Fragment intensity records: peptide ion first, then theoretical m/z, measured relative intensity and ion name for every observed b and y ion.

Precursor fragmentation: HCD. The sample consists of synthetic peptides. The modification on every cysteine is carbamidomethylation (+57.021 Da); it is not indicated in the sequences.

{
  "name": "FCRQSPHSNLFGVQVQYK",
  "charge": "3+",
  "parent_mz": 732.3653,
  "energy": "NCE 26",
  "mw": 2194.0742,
  "MZ": [147.1128,310.1761,388.6790,438.2347,457.2085,464.2075,500.7245,537.3031,557.7460,592.2661,614.2880,665.3617,679.2980,687.8222,710.3726,716.3329,758.8990,764.4301,765.8672,802.4150,821.4516,829.8964,866.4443,879.4307,913.4097,943.4600,968.5200,1000.4418,1024.9916,1081.6040,1195.6470,1282.6790],
  "h": [0.100,0.260,0.020,0.120,0.370,0.030,0.280,0.090,0.570,0.030,1.000,0.130,0.190,0.450,0.050,0.310,0.100,0.090,0.230,0.010,0.500,0.330,0.010,0.210,0.100,0.260,0.560,0.030,0.080,0.120,0.100,0.130],
  "ion": ["y1","y2","b6^2","y3","b7^2","b3","b8^2","y4","b9^2","b4","b10^2","y5","b5","b11^2","y12^2","b12^2","y13^2","y6","b13^2","y14^2","y7","b14^2","y15^2","b15^2","b7","b16^2","y8","b8","b17^2","y9","y10","y11"]
}

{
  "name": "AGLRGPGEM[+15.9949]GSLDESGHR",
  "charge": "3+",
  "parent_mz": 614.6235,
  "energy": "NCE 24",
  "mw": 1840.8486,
  "MZ": [175.1190,228.6193,242.1499,293.1406,312.1779,350.6541,369.1993,369.6983,398.2510,407.1961,443.2160,450.7121,455.2725,456.2314,471.7267,479.2229,515.2427,552.7405,571.7848,585.2739,617.2618,629.2982,693.8195,700.3009,722.8097,738.3893,800.8603,813.3849,834.3757,857.4023,885.4247,900.4170,942.4462,957.4385,1029.4781,1257.5892],
  "h": [0.120,0.040,0.020,0.090,0.040,0.110,0.100,0.100,0.120,0.190,0.430,0.120,0.050,0.300,0.430,0.150,0.560,0.280,0.230,0.390,0.040,0.310,0.110,1.000,0.080,0.360,0.060,0.520,0.120,0.060,0.130,0.140,0.100,0.340,0.180,0.030],
  "ion": ["y1","y4^2","b3","y5^2","y2","y6^2","y3","b8^2","b4","y7^2","b9^2","y8^2","b5","y4","b10^2","y9^2","b11^2","y10^2","b12^2","y5","y11^2","b13^2","b14^2","y6","y14^2","b8","y15^2","y7","b17^2","y16^2","b9","y8","b10","y9","b11","b13"]
}

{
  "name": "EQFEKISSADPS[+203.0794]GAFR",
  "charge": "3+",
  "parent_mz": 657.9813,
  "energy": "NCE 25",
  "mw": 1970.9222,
  "MZ": [175.1190,258.1085,405.1768,419.2087,450.2459,534.2195,568.2669,662.3144,775.3985,837.4101,857.9178,862.4305,949.4625,1020.4996,1135.5266],
  "h": [0.050,0.170,0.040,0.150,0.100,0.160,0.050,0.060,0.400,0.260,0.140,0.140,0.050,0.040,1.000],
  "ion": ["y1","b2","b3","y6^2","y4","b4","b10^2","b5","b6","y6","y14^2","b7","b8","b9","b10"]
}